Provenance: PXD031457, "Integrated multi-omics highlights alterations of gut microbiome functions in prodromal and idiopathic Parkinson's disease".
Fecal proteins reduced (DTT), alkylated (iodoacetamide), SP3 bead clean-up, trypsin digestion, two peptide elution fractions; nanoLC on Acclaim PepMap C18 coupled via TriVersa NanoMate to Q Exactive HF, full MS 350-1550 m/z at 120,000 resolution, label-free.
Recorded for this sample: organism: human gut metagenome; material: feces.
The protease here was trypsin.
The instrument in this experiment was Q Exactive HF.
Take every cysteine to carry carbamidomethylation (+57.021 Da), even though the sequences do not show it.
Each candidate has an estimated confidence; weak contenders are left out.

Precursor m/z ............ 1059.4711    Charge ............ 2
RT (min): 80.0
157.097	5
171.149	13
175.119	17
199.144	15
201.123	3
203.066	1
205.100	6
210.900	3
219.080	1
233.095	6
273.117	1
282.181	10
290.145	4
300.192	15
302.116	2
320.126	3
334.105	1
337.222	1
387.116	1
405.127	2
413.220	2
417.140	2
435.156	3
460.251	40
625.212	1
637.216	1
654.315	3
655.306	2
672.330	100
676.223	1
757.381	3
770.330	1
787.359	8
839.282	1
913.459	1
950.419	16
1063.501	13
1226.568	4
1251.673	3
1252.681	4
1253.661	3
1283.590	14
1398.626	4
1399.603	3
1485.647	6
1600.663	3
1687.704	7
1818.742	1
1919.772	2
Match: VVTMSDSDGYIYDPDGIDR
Confidence: very strong
Modifications: none
Precursor error: +0.8 ppm
Backbone bonds with an ion: 15 of 18
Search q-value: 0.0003
Residues whose order the peaks leave open: P14-D15, G16-I17
Peak identities:
157.097	5 "n/a"
171.149	13 "a_2"
175.119	17 "y_1"
199.144	15 "b_2"
201.123	3 "internal VT"
203.066	1 "internal SD"
205.100	6 "internal TM-CO"
210.900	3 "n/a"
219.080	1 "internal MS"
233.095	6 "internal TM"
273.117	1 "y_2-NH3"
282.181	10 "b_3-H2O"
290.145	4 "y_2"
300.192	15 "b_3"
302.116	2 "internal TMS-H2O"
320.126	3 "internal TMS"
334.105	1 "internal MSD"
337.222	1 "n/a"
387.116	1 "n/a"
405.127	2 "internal SDSD"
413.220	2 "b_4-H2O"
417.140	2 "n/a"
435.156	3 "internal TMSD"
460.251	40 "y_4"
625.212	1 "n/a"
637.216	1 "n/a"
654.315	3 "y_6-H2O"
655.306	2 "y_6-NH3"
672.330	100 "y_6"
676.223	1 "n/a"
757.381	3 "n/a"
770.330	1 "y_7-NH3"
787.359	8 "y_7"
839.282	1 "n/a"
913.459	1 "n/a"
950.419	16 "y_8"
1063.501	13 "y_9"
1226.568	4 "y_10"
1251.673	3 "n/a"
1252.681	4 "n/a"
1253.661	3 "n/a"
1283.590	14 "y_11"
1398.626	4 "y_12"
1399.603	3 "n/a"
1485.647	6 "y_13"
1600.663	3 "y_14"
1687.704	7 "y_15"
1818.742	1 "y_16"
1919.772	2 "n/a"